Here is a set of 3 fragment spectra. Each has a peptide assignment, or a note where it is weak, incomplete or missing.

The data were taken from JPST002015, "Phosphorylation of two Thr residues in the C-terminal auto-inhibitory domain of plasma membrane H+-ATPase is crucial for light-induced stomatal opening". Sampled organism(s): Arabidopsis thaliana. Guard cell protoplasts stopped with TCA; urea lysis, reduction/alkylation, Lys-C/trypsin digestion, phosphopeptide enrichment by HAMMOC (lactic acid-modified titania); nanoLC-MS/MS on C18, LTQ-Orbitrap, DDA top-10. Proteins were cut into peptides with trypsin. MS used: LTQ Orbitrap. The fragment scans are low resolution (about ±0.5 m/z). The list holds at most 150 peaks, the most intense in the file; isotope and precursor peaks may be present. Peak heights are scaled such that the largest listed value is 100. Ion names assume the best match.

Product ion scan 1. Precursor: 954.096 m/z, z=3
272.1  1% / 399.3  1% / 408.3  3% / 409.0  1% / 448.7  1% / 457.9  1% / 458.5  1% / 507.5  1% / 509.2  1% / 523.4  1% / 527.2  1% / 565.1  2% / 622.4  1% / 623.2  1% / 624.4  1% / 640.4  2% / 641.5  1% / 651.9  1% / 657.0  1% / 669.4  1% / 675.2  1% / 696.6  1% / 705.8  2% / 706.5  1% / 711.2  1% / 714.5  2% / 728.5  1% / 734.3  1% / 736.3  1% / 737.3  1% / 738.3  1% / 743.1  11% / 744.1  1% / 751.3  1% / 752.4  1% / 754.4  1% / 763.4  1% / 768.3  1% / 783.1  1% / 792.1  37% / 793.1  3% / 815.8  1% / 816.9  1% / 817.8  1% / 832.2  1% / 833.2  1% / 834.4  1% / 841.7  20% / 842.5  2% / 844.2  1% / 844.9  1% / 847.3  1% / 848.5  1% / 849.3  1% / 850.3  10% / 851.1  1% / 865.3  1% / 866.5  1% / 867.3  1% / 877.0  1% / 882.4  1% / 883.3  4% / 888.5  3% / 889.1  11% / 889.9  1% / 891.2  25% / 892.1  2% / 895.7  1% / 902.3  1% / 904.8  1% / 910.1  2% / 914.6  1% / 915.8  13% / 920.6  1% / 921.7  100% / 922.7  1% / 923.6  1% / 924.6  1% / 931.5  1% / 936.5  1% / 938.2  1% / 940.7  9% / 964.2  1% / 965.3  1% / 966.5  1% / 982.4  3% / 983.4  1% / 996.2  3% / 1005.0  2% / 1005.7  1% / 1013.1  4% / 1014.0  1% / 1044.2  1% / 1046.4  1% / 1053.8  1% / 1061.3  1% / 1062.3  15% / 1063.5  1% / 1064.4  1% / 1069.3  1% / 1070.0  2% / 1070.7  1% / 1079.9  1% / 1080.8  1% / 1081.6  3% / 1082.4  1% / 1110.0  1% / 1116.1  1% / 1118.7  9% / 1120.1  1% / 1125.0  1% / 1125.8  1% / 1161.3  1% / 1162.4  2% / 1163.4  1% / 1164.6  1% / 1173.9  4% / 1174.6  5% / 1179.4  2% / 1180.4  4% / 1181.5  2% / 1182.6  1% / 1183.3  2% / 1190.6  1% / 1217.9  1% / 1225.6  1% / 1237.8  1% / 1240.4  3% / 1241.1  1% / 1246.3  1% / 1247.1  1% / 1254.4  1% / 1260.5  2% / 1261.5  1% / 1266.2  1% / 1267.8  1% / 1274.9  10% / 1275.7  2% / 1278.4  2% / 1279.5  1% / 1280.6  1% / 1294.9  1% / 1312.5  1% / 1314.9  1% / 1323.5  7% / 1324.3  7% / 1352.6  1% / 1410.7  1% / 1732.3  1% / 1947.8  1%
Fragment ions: y(7)^2 at 408.3, y(10)^2 at 565.1, y(12)^2 at 705.8, y(14)^2 at 792.1, y(15)^2 at 841.7, y(16)^2 at 891.2, y(17)^2 at 940.7, y(18)^2 at 1005.0, y(22)^2 at 1240.4, y(23)^2 at 1323.5, b(11) at 1278.4, y(13)-98^2 at 714.5, y(14)-98^2 at 743.1, y(19)-98^2 at 1013.1, y(23)-98^2 at 1274.9, y(23)-98^3 at 850.3, b(6)-98 at 640.4, b(8)-98 at 883.3, b(9)-98 at 982.4, b(10)-98 at 1081.6, b(16)-18^2 or b(16)-17^2 at 915.8, y(19)^2 or b(9)-18 at 1062.3, y(20)^2 or b(21)-98^2 at 1118.7, prec-98^3 at 921.7, b(6)-98+i at 641.5, b(9)-98+i at 983.4, b(11)+i at 1279.5
Interpretation: TLS(ph)DQLNEVVVGDS(ph)DDVVSSNVRPR [good, 90%]
Modifications: phosphorylation on S3 and phosphorylation on S14
Monoisotopic mass: 2859.2689 Da

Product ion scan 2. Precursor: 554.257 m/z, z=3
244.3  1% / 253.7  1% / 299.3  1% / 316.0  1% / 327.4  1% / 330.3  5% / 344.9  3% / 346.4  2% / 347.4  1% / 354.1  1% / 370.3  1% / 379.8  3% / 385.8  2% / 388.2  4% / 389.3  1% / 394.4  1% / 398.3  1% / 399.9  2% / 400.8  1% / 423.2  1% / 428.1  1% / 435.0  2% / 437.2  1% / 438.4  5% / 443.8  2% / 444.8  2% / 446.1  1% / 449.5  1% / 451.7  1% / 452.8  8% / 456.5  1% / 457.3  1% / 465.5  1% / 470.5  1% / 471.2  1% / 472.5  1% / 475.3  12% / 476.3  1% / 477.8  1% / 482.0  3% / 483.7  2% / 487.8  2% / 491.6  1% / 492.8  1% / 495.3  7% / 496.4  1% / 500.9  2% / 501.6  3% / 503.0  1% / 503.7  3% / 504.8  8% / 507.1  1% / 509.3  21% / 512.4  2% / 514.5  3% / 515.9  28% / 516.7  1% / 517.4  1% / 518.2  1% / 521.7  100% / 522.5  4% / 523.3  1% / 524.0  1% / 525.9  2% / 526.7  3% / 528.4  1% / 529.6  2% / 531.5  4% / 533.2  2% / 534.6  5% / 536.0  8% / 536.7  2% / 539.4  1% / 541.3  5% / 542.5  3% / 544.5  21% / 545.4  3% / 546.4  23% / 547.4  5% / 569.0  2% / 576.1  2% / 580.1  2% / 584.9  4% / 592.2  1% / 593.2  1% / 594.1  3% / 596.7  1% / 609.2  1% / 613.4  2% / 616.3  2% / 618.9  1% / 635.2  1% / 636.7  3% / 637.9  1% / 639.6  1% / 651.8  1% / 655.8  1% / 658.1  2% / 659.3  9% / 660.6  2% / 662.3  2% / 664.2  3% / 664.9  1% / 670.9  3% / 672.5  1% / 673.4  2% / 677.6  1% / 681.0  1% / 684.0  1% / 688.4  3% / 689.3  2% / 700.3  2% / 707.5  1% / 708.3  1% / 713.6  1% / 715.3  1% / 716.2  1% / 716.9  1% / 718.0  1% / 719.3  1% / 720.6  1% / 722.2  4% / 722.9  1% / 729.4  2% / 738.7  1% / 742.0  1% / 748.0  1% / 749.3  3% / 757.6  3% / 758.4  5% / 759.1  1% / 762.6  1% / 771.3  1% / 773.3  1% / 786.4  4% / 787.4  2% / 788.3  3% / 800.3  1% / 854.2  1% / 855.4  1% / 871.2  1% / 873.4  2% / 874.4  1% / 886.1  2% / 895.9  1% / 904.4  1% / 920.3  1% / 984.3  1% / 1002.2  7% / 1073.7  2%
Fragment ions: y(3) at 346.4, y(4) at 475.3, y(5) at 546.4, y(6) at 659.3, y(7) at 788.3, b(6)-18 at 688.4, b(7)-98^2 at 388.2, b(8)-98^2 at 452.8, b(9)-98^2 at 509.3, b(10)-98^2 at 544.5, prec-98^3 at 521.7, y(4)+i at 476.3, y(5)+i at 547.4, b(6)-18+i at 689.3
Interpretation: GSYRELS(ph)EIAEQAK [fair, 70%]; else GS(ph)YRELSEIAEQAK [speculative, 30%]
The doubt is over which residue is modified.

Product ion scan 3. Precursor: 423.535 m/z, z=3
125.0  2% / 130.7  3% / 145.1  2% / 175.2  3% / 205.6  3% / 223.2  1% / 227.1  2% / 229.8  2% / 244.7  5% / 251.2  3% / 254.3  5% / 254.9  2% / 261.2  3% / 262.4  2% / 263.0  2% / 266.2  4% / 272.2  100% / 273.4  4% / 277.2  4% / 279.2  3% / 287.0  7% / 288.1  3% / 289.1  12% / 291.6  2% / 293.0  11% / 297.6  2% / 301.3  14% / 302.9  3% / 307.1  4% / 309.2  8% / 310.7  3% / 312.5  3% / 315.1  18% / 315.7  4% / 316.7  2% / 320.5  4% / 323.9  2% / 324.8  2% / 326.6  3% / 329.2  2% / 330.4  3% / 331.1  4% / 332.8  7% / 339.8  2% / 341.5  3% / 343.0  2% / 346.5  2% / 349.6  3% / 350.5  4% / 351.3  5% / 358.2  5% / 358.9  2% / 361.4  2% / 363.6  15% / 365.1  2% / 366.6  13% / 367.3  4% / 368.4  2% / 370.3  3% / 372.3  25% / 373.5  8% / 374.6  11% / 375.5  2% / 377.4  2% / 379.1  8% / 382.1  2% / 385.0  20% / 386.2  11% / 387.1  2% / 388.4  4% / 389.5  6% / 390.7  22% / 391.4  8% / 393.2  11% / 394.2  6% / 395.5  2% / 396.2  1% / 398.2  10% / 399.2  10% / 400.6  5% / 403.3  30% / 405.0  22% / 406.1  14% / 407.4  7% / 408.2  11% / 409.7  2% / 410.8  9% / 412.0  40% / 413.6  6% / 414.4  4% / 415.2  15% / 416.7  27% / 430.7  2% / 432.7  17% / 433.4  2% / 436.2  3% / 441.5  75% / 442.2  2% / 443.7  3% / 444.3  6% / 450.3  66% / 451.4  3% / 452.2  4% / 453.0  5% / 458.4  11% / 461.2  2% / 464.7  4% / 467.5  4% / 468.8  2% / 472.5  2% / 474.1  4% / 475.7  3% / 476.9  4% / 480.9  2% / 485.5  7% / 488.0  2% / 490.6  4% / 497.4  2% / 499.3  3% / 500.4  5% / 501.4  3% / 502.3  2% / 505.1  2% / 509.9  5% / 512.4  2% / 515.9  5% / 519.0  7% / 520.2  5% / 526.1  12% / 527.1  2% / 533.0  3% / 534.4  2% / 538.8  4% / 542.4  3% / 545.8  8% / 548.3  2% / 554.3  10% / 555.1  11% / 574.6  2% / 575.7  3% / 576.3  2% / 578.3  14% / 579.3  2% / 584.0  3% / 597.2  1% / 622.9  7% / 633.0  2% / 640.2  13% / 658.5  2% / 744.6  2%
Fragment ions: y(2) at 272.2, y(4) at 526.1, y(5) at 640.2, y(7)^2 at 441.5, y(9)^2 at 578.3, b(2) at 251.2, b(5)^2 at 315.1, b(6)^2 at 372.3, b(8)-98^2 at 450.3, y(4)+i at 527.1
Interpretation: LHHQLNSS(ph)PR [firm, 98%]
Modifications: phosphorylation on S8
Monoisotopic mass: 1267.5823 Da